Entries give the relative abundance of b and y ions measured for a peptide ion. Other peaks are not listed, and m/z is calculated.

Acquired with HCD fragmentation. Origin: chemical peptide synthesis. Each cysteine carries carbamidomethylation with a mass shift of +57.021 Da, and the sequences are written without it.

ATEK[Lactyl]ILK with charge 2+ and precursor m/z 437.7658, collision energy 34
147.11 100 y1
173.09 32 b2
260.20 71 y2
373.28 39 y3
402.25 7 y6^2
502.25 9 b4
573.40 38 y4
702.44 76 y5
803.49 37 y6

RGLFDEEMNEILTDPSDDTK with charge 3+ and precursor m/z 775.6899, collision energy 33
147.11 14 y1
248.16 10 y2
474.28 10 b4
565.25 5 y5
589.31 14 b5
611.26 20 b10^2
662.30 100 y6
718.35 11 b6
777.33 12 y7
847.39 38 b7
878.37 42 y8
978.43 31 b8
991.46 40 y9
1092.48 24 b9
1104.54 9 y10
1221.52 62 b10
1334.60 10 b11

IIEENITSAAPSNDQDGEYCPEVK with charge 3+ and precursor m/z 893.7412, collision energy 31
147.11 41 y1
227.18 29 b2
246.18 47 y2
472.28 100 y4
485.26 1 b4
599.30 45 b5
632.31 50 y5
712.39 24 b6
727.30 4 y12^2
770.81 6 y13^2
795.37 46 y6
813.44 6 b7
819.34 76 y14^2
854.86 22 y15^2
900.47 4 b8
924.41 7 y7
971.50 6 b9
981.43 74 y8
1042.54 13 b10
1096.46 30 y9
1224.52 14 y10
1339.55 18 y11
1453.59 3 y12
1540.62 14 y13
1637.67 19 y14
1708.71 3 y15

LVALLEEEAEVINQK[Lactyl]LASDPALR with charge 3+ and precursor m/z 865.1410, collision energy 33
175.12 21 y1
213.16 19 b2
284.20 26 b3
288.20 4 y2
397.28 14 b4
456.29 100 y4
510.36 7 b5
571.32 6 y5
658.35 20 y6
729.39 52 y7
768.45 4 b7
842.47 54 y8
897.49 7 b8
968.53 5 b9
968.54 5 b17^2
1042.59 17 y9
1097.57 15 b10
1196.64 9 b11
1284.69 10 y11

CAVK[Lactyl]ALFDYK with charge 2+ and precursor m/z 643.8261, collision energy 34
147.11 63 y1
310.18 100 y2
425.20 22 y3
572.27 32 y4
685.36 34 y5
756.39 71 y6
956.51 58 y7
1055.58 38 y8

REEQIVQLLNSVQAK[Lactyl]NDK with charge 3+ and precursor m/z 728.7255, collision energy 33
147.11 17 y1
262.14 3 y2
376.18 3 y3
543.25 3 b4
576.30 5 y4
647.34 4 y5
656.34 12 b5
755.40 6 b6
775.39 16 y6
874.46 3 y7
883.46 9 b7
996.55 6 b8
1014.53 100 y17^2
1075.54 3 y9

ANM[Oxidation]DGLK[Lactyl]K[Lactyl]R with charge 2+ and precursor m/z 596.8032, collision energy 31
175.12 61 y1
186.09 52 b2
333.12 14 b3
375.24 67 y2
448.15 3 b4
504.26 33 y7^2
561.28 22 y8^2
575.35 100 y3
618.26 10 b6
688.44 26 y4
745.46 74 y5
818.37 8 b7
860.48 79 y6
1007.52 31 y7

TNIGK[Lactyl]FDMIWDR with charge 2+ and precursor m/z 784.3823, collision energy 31
175.12 26 y1
216.10 100 b2
290.15 15 y2
329.18 4 b3
386.20 8 b4
476.23 22 y3
586.32 8 b5
589.31 12 y4
591.78 8 y8^2
676.84 6 y10^2
720.35 19 y5
835.38 9 y6
848.41 2 b7
982.45 46 y7
1092.54 1 b9
1182.56 9 y8
1239.58 76 y9
1352.67 8 y10

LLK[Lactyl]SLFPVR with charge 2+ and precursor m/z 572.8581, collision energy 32
175.12 29 y1
227.18 12 b2
274.19 3 y2
314.21 11 b5^2
371.24 28 y3
427.29 18 b3
459.77 10 y7^2
514.32 5 b4
516.32 21 y8^2
518.31 42 y4
631.39 24 y5
718.42 100 y6
774.48 1 b6
918.54 77 y7
1031.62 8 y8

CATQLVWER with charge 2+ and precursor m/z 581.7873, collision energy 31
175.12 83 y1
232.08 67 b2
304.16 25 y2
333.12 49 b3
461.18 10 b4
490.24 72 y3
501.77 1 y8^2
574.27 5 b5
589.31 100 y4
673.33 5 b6
702.39 81 y5
830.45 51 y6
931.50 84 y7
1002.54 13 y8